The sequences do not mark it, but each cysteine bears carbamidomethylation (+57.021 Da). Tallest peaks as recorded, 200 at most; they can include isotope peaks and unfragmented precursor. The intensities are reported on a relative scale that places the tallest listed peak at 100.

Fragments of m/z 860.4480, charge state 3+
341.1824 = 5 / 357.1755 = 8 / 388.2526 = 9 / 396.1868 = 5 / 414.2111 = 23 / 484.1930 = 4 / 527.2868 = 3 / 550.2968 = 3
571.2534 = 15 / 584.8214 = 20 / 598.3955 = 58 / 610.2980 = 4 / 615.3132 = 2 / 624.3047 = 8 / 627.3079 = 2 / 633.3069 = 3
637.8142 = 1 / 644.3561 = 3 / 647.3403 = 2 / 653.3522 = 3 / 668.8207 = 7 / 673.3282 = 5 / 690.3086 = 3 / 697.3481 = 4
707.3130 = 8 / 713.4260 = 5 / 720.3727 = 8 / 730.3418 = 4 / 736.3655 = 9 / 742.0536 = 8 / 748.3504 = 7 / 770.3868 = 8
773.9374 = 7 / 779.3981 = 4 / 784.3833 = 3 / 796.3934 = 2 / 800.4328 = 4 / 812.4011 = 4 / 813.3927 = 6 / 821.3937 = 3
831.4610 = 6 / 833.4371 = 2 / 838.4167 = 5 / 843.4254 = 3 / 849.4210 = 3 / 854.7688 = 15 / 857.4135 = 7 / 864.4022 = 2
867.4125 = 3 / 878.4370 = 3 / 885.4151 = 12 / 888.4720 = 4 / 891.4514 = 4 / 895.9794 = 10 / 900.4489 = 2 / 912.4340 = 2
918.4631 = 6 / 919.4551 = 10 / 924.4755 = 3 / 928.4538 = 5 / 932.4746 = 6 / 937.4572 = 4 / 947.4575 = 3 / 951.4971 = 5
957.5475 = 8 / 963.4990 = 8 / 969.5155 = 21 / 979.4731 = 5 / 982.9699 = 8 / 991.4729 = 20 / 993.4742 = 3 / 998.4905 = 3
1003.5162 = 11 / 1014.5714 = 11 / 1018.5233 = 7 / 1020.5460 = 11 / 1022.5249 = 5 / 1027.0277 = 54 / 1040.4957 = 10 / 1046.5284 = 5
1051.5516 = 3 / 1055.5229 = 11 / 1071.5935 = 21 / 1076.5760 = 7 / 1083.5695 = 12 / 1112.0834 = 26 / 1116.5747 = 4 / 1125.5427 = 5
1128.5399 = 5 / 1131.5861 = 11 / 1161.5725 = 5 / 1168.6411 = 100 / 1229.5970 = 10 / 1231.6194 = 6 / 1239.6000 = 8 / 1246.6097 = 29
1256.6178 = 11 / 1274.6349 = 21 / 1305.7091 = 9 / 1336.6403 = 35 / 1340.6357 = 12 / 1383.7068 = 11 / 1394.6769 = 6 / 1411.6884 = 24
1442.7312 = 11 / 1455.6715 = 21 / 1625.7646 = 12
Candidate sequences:
  [Formyl]-ITNGLDFEDKLHPGGPFDPLGLAK [45%]
  IT[Formyl]NGLDFEDKLHPGGPFDPLGLAK [40%]
Same sequence; the site is what is uncertain.
Observed mass: 2578.322 Da
Assigned peaks (best match): y12 (1168.64), y6 (598.40), y19^2+ (1027.03), y21^2+ (1112.08), b12 (1411.69), y18^2+ (969.52), b11 (1274.63), y11 (1071.59), y12^2+ (584.82), b18^2+ (991.47), PGGPFD internal (571.25), parent-NH3^3+ (854.77), y20^2+ (1083.57), y10 (1014.57), b11-H2O (1256.62), y17^2+ (895.98), y13 (1305.71), y4 (388.25), y9 (957.55), b18-NH3^2+ (982.97), b6-H2O (624.30), b3 (357.18), y19-NH3^2+ (1018.52), y15^2+ (773.94), b12-NH3 (1394.68), y16^2+ (831.46), b4-H2O (396.19), y7 (713.43), b12-H2O^2+ (697.35), y13^2+ (653.35), y13-H2O^2+ (644.36), b5 (527.29), b11^2+ (637.81)

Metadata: This one is from Arabidopsis thaliana. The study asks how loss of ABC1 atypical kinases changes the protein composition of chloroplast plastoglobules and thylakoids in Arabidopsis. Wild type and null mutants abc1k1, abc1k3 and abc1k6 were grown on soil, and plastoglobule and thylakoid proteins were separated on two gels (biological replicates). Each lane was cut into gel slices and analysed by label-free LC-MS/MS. Sample conditions: strain: Col-0; time: 2.5 weeks growth; medium: soil, 16 hour photoperiod. Proteins were cut into peptides with trypsin. MS used: Q Exactive.